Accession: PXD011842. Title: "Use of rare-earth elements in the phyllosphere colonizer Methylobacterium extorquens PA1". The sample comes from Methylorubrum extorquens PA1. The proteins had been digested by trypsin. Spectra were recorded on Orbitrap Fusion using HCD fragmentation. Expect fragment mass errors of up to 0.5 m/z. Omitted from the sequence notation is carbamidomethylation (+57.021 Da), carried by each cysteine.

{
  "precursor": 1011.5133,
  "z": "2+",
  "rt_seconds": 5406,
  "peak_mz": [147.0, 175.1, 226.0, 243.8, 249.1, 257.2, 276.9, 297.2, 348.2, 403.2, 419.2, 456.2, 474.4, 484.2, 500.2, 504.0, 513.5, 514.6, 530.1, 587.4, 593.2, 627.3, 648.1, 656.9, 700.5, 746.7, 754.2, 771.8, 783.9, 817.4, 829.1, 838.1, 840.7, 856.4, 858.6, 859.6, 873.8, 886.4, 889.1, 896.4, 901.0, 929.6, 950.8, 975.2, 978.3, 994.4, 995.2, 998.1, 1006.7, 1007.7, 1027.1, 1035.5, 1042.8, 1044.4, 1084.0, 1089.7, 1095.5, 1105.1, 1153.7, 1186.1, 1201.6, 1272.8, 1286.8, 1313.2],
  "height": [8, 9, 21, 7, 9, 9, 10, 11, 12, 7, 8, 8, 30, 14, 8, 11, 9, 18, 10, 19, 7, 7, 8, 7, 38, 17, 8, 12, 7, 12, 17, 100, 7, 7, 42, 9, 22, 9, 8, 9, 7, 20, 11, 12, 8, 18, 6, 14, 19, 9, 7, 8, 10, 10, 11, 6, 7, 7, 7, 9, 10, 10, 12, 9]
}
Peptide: EFAPGAYDELASAIIAQQK (0.99)
Modifications: none
Calculated mass: 2021.0106 Da
Mass error: +0.7 ppm
Residues whose order the peaks leave open: E1-F2, P4-Y7, D8-E9, S12-A13, Q17-K19
Fragment matches: {"y16 2+": 838.1, "y8": 858.6, "y6": 700.5, "y4": 474.4, "y17 2+": 873.8, "y9": 929.6, "y5": 587.4, "y12": 1286.8, "b3": 348.2, "y10": 1042.8, "y2-H2O": 257.2, "a2": 249.1, "y8 13C": 859.6, "y3": 403.2, "y11-H2O": 1153.7}